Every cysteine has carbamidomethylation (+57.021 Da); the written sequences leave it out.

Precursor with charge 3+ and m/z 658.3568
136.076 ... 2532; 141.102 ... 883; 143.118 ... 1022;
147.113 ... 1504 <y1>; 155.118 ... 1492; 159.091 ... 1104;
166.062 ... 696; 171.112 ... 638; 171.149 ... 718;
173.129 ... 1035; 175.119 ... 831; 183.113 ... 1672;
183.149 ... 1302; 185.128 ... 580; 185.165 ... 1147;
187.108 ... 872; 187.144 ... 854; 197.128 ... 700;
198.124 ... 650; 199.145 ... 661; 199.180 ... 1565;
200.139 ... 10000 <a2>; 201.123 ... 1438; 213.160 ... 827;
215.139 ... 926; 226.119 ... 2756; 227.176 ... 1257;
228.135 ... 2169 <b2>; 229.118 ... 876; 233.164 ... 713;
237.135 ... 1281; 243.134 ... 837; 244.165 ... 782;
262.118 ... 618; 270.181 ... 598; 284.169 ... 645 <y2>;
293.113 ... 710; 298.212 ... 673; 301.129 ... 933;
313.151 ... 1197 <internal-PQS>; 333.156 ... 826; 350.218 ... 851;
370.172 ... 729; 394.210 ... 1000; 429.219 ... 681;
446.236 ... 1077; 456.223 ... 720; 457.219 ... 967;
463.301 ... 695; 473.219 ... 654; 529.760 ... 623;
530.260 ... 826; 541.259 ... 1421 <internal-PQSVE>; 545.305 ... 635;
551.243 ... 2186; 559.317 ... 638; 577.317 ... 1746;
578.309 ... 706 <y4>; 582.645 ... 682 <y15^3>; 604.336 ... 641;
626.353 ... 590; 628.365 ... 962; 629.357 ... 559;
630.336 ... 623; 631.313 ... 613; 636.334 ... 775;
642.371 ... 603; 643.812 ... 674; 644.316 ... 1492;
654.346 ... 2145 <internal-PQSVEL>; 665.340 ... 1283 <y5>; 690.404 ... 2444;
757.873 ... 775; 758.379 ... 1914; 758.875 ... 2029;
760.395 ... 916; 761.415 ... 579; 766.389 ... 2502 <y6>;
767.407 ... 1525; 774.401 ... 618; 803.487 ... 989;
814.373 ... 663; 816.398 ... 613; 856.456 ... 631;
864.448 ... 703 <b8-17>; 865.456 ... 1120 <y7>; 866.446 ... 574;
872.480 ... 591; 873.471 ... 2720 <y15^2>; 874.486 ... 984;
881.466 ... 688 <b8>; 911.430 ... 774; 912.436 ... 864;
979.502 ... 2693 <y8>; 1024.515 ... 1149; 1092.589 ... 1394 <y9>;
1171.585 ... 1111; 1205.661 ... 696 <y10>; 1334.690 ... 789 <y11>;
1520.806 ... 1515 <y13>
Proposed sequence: NIPQSVELINVTSFFHK - 99%
Matched intensity: 32%; Precursor neutral mass: 1972.049 Da; Order taken from the database: N1-I2, P3-Q4, S5-V6
Probable second peptide in the scan: IPHLVYGDEFLLTELSK (3+), giving 577.317 y5 | 690.404 y6 | 803.487 y7 | 1024.515 b9 | 1171.585 b10

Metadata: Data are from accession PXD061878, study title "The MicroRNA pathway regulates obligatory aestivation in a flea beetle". organism=Psylliodes chrysocephalus. Recorded for this sample: material: whole body, adult females (pool of 4). Protease for the digest: trypsin. Acquisition details: instrument Q Exactive, fragmentation HCD.